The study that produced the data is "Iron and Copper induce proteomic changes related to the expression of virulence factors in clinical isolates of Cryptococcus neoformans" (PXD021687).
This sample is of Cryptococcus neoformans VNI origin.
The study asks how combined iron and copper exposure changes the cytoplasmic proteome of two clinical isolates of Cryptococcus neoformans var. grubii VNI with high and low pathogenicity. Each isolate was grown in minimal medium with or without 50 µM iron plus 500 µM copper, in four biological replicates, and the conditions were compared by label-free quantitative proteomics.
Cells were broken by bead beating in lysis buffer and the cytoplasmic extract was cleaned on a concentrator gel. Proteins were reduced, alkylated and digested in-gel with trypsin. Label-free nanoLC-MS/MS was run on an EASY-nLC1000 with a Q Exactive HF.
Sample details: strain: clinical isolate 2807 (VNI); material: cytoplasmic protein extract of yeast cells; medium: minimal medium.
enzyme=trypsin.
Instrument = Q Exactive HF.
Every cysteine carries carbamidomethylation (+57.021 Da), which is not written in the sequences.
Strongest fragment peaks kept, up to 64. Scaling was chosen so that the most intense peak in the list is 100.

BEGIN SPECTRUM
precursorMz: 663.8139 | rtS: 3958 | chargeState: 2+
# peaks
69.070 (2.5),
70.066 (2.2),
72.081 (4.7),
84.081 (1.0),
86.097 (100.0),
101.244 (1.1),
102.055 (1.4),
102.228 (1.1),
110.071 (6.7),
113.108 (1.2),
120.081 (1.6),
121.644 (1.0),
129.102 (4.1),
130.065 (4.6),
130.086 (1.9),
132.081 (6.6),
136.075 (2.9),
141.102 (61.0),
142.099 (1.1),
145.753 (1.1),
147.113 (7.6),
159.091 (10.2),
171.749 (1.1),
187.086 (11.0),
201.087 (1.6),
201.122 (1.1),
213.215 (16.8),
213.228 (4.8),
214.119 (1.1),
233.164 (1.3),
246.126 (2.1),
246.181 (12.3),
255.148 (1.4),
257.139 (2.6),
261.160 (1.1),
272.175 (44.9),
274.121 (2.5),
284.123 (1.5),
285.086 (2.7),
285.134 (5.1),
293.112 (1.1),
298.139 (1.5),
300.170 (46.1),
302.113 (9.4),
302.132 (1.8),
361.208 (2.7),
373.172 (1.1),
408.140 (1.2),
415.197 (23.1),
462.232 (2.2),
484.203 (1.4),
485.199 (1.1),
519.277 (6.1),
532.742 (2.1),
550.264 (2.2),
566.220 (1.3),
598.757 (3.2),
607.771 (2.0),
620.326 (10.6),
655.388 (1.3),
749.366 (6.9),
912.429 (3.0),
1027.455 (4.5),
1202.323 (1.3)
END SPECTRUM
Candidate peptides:
- IWDYETGTDVK, firm
Mods: none
Molecular formula: C60H87N13O21
Mass error: -0.5 ppm
Bonds covered: 8 of 10
Peak labels: y1 = 147.113; y2 = 246.181; y3 = 361.208; y5 = 519.277; y6 = 620.326; y7 = 749.366; y8 = 912.429; y9 = 1027.455; b2 = 300.170; b3 = 415.197; y1-H2O = 129.102; y1-NH3 = 130.086; y10-NH3²⁺ = 598.757; a2 = 272.175; internal YE = 293.112; internal WD = 302.113; internal GTDV = 373.172; internal DYE = 408.140; imm. V = 72.081; imm. K-NH3 = 84.081; imm. L/I = 86.097; imm. E = 102.055; imm. Y = 136.075; imm. W = 159.091